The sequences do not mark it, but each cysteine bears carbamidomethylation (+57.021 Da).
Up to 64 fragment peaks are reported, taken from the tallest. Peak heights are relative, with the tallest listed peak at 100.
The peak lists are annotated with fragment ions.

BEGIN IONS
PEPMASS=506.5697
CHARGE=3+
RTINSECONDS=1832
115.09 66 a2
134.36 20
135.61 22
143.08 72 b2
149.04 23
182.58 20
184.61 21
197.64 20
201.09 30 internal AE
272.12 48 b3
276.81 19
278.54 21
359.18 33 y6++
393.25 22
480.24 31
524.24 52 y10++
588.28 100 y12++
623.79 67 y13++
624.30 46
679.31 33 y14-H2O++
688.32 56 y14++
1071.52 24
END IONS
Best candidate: AAEAGAGASDAADRER - probable, 90%
PTMs: none | Chemical formula: C58H96N22O26 | Share of listed intensity explained: 66% | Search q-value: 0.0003 | From protein: LysM domain-containing protein (PHYPA_008345, A0A2K1KDW3) | Neutral mass: 1516.687 Da | Stretches of unproven order: G5-A6, G7-D10, A11-R16

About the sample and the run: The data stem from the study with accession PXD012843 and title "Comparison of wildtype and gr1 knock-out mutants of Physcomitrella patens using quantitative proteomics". Sample origin: Physcomitrium patens. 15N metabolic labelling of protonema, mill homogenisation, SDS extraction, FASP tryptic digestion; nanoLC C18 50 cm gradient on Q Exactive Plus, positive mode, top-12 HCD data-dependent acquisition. Recorded for this sample: material: protonema; treatment: high light; time: 1 h; mixed genotypes: wild type background (plastid roGFP2 sensor line) and gr1 knockout. The peptides result from digestion with trypsin. For these spectra the fragmentation method was HCD.